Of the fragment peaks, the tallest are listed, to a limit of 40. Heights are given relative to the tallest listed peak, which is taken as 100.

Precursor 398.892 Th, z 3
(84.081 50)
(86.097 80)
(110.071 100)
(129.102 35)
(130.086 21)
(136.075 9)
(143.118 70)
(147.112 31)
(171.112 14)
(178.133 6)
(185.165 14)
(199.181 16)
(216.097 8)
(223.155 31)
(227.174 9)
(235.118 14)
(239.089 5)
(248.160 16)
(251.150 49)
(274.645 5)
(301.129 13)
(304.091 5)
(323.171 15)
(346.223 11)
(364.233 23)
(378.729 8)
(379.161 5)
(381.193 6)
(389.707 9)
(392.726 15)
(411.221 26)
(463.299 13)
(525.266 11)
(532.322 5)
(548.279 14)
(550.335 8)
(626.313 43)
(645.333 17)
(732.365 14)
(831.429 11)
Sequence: HLIVSPHYTK
Assignment confidence: 99%
Modified residues: none
Elemental formula: C56H87N15O14
Monoisotopic mass: 1193.6557 Da
Explained intensity: 76%
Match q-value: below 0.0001
Neutral mass: 1193.654 Da
Peak labels:
(84.081 50) imm. K-NH3
(86.097 80) imm. L/I
(110.071 100) imm. H
(129.102 35) y1-H2O
(130.086 21) y1-NH3
(136.075 9) imm. Y
(143.118 70) none
(147.112 31) y1
(171.112 14) none
(178.133 6) none
(185.165 14) none
(199.181 16) internal-LI-CO
(216.097 8) none
(223.155 31) a2
(227.174 9) internal-LI
(235.118 14) internal-PH
(239.089 5) none
(248.160 16) y2
(251.150 49) b2
(274.645 5) y4²⁺
(301.129 13) internal-HY
(304.091 5) none
(323.171 15) y5²⁺
(346.223 11) b3-H2O
(364.233 23) b3
(378.729 8) none
(379.161 5) none
(381.193 6) none
(389.707 9) none
(392.726 15) b7²⁺
(411.221 26) y3
(463.299 13) b4
(525.266 11) none
(532.322 5) b5-H2O
(548.279 14) y4
(550.335 8) b5
(626.313 43) none
(645.333 17) y5
(732.365 14) y6
(831.429 11) y7

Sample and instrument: Species: Maribacter sp. MAR_2009_72. Sample details: strain: MAR_2009_72 (DSM 29384); material: cells; medium: HaHa_100V with 0.3 g/L casamino acids; treatment: galactose; dose: 2 g/L; time: harvest at OD600 0.25. The protein sample was treated with trypsin for digestion. Data were collected with HCD fragmentation on Q Exactive HF.